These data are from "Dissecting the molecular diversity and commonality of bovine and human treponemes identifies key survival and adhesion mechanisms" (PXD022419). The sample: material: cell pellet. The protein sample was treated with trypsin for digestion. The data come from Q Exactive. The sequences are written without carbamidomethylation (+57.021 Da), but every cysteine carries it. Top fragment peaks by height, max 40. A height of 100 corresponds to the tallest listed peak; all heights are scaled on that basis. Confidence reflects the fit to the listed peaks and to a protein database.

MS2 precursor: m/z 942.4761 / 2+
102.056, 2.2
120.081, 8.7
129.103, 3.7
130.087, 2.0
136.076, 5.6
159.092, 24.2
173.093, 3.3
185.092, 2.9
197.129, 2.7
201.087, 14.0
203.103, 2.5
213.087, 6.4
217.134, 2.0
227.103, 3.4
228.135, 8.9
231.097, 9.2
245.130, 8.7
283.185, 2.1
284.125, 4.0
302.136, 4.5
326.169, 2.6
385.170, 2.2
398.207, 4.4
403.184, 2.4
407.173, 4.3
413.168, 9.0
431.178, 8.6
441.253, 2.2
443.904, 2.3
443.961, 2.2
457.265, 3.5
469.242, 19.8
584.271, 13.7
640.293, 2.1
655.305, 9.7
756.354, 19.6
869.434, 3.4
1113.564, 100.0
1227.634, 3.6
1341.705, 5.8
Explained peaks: 398.21 [y4]; 469.24 [y5 +A]; 584.27 [y6 +D]; 655.31 [y7 +A]; 756.35 [y8 +T]; 869.43 [y9 +I]; 1113.56 [y11 +PF]; 201.09 [b2 +AE]; 302.14 [b3 +T]; 431.18 [b4 +E]; 129.10 [y1-H2O]; 130.09 [y1-NH3]; 284.13 [b3-H2O]; 413.17 [b4-H2O]; 640.29 [b6-H2O]; 173.09 [a2]; 403.18 [a4]; 203.10 [internal-ET-CO]; 213.09 [internal-ET-H2O]; 217.13 [internal-PF-CO]; 228.14 [internal-IN]; 231.10 [internal-ET]; 245.13 [internal-PF]; 102.06 [E immonium]; 120.08 [F immonium]
Ranking:
* AETEINLPFITADAN(-nh3)GPK - 70%